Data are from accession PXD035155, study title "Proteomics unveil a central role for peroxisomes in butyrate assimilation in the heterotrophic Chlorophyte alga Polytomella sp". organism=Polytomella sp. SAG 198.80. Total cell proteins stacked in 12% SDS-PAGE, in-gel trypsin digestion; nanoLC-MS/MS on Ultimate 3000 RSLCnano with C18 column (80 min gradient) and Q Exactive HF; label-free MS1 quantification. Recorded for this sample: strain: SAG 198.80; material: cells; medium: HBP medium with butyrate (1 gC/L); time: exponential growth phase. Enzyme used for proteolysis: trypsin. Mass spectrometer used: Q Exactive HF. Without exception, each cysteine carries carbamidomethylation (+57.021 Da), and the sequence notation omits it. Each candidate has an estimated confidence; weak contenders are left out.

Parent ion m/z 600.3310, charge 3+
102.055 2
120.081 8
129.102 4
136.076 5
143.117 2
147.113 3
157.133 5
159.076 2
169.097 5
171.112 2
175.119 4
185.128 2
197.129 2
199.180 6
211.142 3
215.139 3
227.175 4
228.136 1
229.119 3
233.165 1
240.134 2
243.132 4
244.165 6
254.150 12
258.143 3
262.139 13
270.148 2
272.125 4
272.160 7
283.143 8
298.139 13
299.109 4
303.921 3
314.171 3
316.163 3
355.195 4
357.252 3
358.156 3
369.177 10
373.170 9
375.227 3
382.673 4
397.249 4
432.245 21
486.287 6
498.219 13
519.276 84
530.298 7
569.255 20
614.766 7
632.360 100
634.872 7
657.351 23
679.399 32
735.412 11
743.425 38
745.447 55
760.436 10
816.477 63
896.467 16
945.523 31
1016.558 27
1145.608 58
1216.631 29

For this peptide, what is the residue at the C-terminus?
Residue: lysine (K).

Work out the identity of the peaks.
147.11: y1+ +K | 262.14: y2+ +D | 375.23: y3+ +L | 432.25: y4+ +G | 519.28: y5+ +S | 632.36: y6+ +I | 745.45: y7+ +I | 816.48: y8+ +A | 945.52: y9+ +E | 1016.56: y10+ +A | 1145.61: y11+ +E | 1216.63: y12+ +A | 657.35: y13++ +P | 159.08: b2+ +AS | 272.16: b3+ +I | 486.29: b5+ +LT | 129.10: y1-H2O+ | 254.15: b3-H2O+ | 244.17: a3+ | 143.12: internal-GL-CO | 157.13: internal-AI-CO | 169.10: internal-PA | 171.11: internal-GL | 185.13: internal-AI | 197.13: internal-LT-H2O | 199.18: internal-IL-CO | 215.14: internal-LT | 227.18: internal-IL | 229.12: internal-LD | 240.13: internal-ISG-H2O | 258.14: internal-ISG | 272.13: internal-AEA | 298.14: internal-PAE | 314.17: internal-EAI | 369.18: internal-PAEA | 373.17: internal-SGLD | 498.22: internal-PAEAE | 569.26: internal-PAEAEA | 102.06: Imm-E

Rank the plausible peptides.
ASILTPAEAEAIISGLDK (very high, 99%)

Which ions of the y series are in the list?
y1, y2, y3, y4, y5, y6, y7, y8, y9, y10, y11, y12 and y13.

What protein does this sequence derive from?
argininosuccinate lyase (PPAR00522_LOCUS21119, A0A7S0VKC7, Polytomella parva), residues 90 to 107.